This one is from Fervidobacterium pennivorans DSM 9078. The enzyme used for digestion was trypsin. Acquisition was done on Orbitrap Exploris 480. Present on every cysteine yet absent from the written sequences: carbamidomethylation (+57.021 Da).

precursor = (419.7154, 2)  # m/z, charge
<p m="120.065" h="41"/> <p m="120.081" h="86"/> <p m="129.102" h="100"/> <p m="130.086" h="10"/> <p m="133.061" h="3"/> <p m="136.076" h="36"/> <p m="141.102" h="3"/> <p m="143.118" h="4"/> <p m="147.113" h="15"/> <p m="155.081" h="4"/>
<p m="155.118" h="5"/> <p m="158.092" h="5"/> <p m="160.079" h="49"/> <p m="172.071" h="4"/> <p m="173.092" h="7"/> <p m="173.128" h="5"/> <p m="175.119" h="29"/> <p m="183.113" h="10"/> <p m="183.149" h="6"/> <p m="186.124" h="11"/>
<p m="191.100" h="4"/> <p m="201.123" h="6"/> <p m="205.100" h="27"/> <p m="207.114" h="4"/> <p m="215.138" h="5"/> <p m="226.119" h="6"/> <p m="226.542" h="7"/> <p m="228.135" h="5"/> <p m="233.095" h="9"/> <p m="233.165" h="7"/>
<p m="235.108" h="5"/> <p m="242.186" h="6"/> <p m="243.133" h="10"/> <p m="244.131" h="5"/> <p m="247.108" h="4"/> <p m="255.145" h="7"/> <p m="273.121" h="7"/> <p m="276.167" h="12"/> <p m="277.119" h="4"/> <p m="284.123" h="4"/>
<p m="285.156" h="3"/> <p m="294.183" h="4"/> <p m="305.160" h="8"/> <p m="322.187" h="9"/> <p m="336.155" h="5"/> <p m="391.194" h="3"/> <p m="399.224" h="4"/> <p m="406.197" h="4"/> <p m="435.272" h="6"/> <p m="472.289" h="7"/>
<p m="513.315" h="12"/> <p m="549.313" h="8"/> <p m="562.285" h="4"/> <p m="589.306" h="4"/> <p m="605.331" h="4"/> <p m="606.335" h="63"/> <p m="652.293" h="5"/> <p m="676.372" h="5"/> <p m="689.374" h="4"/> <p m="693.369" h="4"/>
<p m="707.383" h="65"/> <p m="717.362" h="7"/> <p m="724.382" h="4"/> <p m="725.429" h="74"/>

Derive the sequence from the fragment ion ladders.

Precursor: m/z 419.7154; charge: 2+; neutral mass: 837.416 Da.

y series | from C-terminus | start H2O + H+ (19.018):
y1 175.119: +156.101 = R
y2 322.187: +147.068 = F
y3 435.272: +113.085 = L/I
y4 549.313: +114.041 = N
y5 606.335: +57.022 = G
y6 707.383: +101.048 = T
From the final y ion to the whole peptide (MH+): 131.04 = M

It matches MTGNIFR, which is 837.417 Da by calculation. The ladders do not distinguish L from I.

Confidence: very high
Peak annotations:
120.081,Imm-F
707.383,y6
606.335,y5
175.119,y1
205.100,a2
322.187,y2
233.095,b2
305.160,y2-17
549.313,y4
273.121,int(TGN)
435.272,y3
158.092,y1-17
589.306,y5-17
689.374,y6-18
285.156,int(GNI)